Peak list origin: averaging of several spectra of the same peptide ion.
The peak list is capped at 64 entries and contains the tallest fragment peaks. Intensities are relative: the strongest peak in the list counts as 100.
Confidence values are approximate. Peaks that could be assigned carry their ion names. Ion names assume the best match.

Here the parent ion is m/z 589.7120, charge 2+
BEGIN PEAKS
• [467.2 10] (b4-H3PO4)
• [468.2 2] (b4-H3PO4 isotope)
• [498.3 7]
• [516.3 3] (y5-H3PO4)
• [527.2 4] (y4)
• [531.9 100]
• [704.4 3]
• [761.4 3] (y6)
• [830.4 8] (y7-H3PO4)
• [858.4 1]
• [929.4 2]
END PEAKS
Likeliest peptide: YSS[+79.9663]FSS[+79.9663]VNK (toss-up, 50%); YS[+79.9663]SFSS[+79.9663]VNK (long shot, 25%); YSS[+79.9663]FS[+79.9663]SVNK (long shot, 10%); something unlisted (long shot, 15%)

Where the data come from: The sample was sourced from Plasmodium falciparum. The fragments were produced by CID. Expect fragment mass errors of up to 0.5 m/z.